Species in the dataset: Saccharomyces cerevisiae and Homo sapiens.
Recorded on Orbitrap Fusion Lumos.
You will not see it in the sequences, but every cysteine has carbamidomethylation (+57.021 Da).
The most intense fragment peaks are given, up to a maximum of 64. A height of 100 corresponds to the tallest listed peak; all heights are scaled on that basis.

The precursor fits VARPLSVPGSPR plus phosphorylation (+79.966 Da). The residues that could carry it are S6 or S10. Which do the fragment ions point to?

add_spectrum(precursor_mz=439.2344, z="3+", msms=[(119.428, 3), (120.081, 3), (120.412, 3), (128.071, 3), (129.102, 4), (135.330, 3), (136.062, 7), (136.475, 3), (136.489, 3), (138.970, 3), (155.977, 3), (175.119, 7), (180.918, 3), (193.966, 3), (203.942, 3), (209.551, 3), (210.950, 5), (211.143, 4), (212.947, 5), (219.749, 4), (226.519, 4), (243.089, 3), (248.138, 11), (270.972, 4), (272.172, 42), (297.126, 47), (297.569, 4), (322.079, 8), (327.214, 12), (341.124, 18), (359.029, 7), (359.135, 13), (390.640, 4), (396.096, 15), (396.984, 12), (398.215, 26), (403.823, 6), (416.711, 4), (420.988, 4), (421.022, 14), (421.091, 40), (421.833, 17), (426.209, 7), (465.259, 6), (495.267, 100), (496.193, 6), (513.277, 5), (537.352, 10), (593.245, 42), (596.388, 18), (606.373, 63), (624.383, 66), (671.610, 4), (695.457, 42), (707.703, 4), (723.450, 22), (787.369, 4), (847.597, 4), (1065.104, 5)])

The location is S10: VARPLSVPGS[Phospho]PR. Localization to S10 is in line with y5²⁺ at 297.126, y5 at 593.245 and b6 at 624.383; localization to S6 is not.

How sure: 0.99
Explained peaks:
175.119 → y1
272.172 → y2
496.193 → y4
593.245 → y5
297.126 → y5²⁺
327.214 → b3
537.352 → b5
624.383 → b6
723.450 → b7
398.215 → y4-H3PO4
495.267 → y5-H3PO4
248.138 → y5-H3PO4²⁺
606.373 → b6-H2O
596.388 → a6
695.457 → a7
211.143 → internal PL
322.079 → internal PGS[Phospho]